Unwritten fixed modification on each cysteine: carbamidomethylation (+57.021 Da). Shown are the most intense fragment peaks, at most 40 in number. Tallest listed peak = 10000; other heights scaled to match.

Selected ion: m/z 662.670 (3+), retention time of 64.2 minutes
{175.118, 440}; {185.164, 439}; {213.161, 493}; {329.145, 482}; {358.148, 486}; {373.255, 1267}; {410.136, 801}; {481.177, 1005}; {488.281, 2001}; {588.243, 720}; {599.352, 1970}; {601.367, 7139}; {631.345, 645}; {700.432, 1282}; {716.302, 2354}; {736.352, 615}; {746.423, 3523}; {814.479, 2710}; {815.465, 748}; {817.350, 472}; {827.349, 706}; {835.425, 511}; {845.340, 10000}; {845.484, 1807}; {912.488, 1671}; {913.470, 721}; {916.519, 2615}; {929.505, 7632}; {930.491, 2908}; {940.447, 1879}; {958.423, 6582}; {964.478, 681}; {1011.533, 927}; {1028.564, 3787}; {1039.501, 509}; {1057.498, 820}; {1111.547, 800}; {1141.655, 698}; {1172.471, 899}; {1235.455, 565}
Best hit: GHYTEGAELVDNVLDVVR
Confidence: very strong
Other contenders: n/a
Modified residues: none; Chemical formula: C86H136N24O30; Backbone bonds with an ion: 12 of 17; From protein: Tubulin beta-3 chain (betaTub60D, P08841); Position in protein: 110-127; Species: Drosophila melanogaster; Precursor neutral mass: 1984.988 Da
Assignments: 175.118 = y1+ | 373.255 = y3+ | 488.281 = y4+ | 601.367 = y5+ | 700.432 = y6+ | 814.479 = y7+ | 929.505 = y8+ | 1028.564 = y9+ | 1141.655 = y10+ | 358.148 = b3+ | 588.243 = b5+ | 716.302 = b7+ | 845.340 = b8+ | 958.423 = b9+ | 1057.498 = b10+ | 912.488 = y8-NH3+ | 1011.533 = y9-NH3+ | 1039.501 = b10-H2O+ | 817.350 = a8+ | 185.164 = int LV-CO | 213.161 = int LV | 329.145 = int VDN
Probably co-isolated: DFM[Oxidation]AVFPDLVR, 2+, precursor 663.33. Ions: 410.136 = b3+ | 481.177 = b4+ | 599.352 = y5+ | 746.423 = y6+ | 845.484 = y7+ | 916.519 = y8+

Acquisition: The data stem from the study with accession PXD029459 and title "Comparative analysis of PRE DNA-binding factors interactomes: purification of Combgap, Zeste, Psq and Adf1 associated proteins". Species sampled: Drosophila melanogaster. Experimental condition: strain: S2 cells; material: nuclear extract; extract: immunoprecipitation eluate. The enzyme used for digestion was trypsin. These spectra were measured on Orbitrap Fusion Lumos.